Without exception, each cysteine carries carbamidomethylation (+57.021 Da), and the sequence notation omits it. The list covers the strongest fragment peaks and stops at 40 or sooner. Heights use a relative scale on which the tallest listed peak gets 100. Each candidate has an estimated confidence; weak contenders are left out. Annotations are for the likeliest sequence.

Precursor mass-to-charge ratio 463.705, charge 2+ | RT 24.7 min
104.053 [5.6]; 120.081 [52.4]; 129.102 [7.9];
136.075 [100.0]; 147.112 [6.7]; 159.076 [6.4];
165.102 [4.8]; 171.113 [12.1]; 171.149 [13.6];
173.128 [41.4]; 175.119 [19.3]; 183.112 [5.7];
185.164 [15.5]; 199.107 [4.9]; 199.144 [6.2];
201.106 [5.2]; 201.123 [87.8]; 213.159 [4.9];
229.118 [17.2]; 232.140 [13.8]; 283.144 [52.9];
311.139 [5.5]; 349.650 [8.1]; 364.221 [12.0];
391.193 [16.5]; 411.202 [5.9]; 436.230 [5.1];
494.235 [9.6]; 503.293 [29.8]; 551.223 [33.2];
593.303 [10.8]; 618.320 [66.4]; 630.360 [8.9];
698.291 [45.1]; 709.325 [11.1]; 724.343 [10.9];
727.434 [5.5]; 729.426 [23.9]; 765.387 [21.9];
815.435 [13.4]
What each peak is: immonium F = 120.081, y1 = 175.119, a2 = 201.123, b2 = 229.118, y5^2+ = 349.650, y3 = 391.193, y4 = 551.223, y5 = 698.291
Top hit: DLFCSER
Probability: 95%
Modified residues: only the fixed ones
Formula: C38H59N11O14S
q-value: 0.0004
Taxon: Escherichia coli
Observed mass: 925.395 Da
Order not shown by the fragments: D1-L2, S5-E6

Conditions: Sample species: Escherichia coli. Digestion protease: trypsin. Instrument: Orbitrap Fusion, HCD.